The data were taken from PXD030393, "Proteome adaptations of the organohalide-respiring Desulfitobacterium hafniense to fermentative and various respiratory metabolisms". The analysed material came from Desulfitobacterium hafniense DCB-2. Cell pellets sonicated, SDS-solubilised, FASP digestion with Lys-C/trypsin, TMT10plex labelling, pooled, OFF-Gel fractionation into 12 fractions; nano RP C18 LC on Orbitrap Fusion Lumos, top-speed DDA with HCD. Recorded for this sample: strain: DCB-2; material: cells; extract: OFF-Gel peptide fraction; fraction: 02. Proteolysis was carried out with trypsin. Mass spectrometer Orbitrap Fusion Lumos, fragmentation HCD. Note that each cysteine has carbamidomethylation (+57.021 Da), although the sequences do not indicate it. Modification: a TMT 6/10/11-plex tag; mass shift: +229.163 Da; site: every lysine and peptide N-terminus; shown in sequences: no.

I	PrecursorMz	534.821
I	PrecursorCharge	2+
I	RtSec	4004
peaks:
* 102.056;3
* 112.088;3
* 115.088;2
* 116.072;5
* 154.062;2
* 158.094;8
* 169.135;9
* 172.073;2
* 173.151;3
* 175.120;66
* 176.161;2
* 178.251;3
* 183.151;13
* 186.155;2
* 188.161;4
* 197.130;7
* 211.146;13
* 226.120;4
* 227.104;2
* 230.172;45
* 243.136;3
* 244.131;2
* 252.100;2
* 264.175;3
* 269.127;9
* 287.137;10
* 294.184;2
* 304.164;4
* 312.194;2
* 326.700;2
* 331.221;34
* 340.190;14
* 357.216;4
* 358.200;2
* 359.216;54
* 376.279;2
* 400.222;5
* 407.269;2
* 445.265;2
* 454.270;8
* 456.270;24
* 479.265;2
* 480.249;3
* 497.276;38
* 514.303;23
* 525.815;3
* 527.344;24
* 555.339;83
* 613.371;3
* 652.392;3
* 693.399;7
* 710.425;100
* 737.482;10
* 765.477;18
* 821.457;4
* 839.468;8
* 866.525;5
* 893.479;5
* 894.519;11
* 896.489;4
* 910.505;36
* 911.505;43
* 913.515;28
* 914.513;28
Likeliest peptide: EPVPLER
Estimated probability: 0.99
Molecular formula: C45[13C]4H82N11[15N]O14
Monoisotopic mass: 1067.6178 Da
Explained intensity: 73%
Taxon: Desulfitobacterium hafniense
Residues the ladder does not order: none
Fragment ions: 175.120: y1, 304.164: y2, 514.303: y4, 613.371: y5, 710.425: y6, 359.216: b1, 456.270: b2, 555.339: b3, 652.392: b4, 765.477: b5, 894.519: b6, 158.094: y1-NH3, 287.137: y2-NH3, 400.222: y3-NH3, 497.276: y4-NH3, 693.399: y6-NH3, 331.221: a1, 527.344: a3, 737.482: a5, 866.525: a6, 525.815: p-H2O++, 169.135: int(PV-CO), 183.151: int(PL-CO), 197.130: int(PV), 211.146: int(PL), 243.136: int(LE), 294.184: int(PVP), 340.190: int(PLE), 407.269: int(PVPL), 102.056: imm(E), 112.088: imm(R-NH3), 230.172: cleaved tag